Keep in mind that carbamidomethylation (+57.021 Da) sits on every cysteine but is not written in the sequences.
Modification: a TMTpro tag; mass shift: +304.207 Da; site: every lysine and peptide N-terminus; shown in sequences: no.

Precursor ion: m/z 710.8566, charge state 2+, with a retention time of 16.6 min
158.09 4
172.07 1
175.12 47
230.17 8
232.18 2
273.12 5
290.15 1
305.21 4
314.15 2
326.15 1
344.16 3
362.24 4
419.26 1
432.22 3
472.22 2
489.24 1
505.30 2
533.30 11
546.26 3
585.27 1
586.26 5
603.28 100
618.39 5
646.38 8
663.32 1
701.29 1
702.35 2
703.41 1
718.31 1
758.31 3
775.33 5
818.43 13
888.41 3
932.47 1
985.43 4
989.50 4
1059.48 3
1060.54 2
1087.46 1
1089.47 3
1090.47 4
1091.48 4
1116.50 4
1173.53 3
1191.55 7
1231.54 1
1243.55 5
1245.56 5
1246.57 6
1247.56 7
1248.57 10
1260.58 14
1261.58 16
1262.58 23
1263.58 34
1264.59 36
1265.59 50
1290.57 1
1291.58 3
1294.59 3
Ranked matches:
#1 GGNIGDGGGAADR | 99%
Modifications: only the fixed ones | Theoretical neutral mass: 1419.7027 Da | Precursor error: -2.9 ppm | Explained intensity: 50% | Bond coverage: 12 of 12 | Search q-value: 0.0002 | Organism: Mus musculus | Stretches of unproven order: none
Peak annotations: y1-NH3 = 158.09, internal GN = 172.07, y1 = 175.12, y2-NH3 = 273.12, y2 = 290.15, whole tag = 305.21, y3-NH3 = 344.16, b1 = 362.24, b2 = 419.26, y4 = 432.22, y5-NH3 = 472.22, y5 = 489.24, a3 = 505.30, b3 = 533.30, y6 = 546.26, y7-H2O = 585.27, y7-NH3 = 586.26, y7 = 603.28, a4 = 618.39, b4 = 646.38, y8-NH3 = 701.29, precursor-NH3^2 = 702.35, b5 = 703.41, y8 = 718.31, y9-NH3 = 758.31, y9 = 775.33, b6 = 818.43, y10 = 888.41, b8 = 932.47, y11-NH3 = 985.43, b9 = 989.50, y12 = 1059.48, b10 = 1060.54

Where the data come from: Sample origin: Mus musculus. Sample conditions: strain: C57BL/6J; material: embryonic heart ventricle; time: embryonic day 15.5; multiplexed genotypes: wild type and homozygous Actn2 p.Met228Thr (6 each). Enzyme used for proteolysis: trypsin. Data were collected on Q Exactive HF.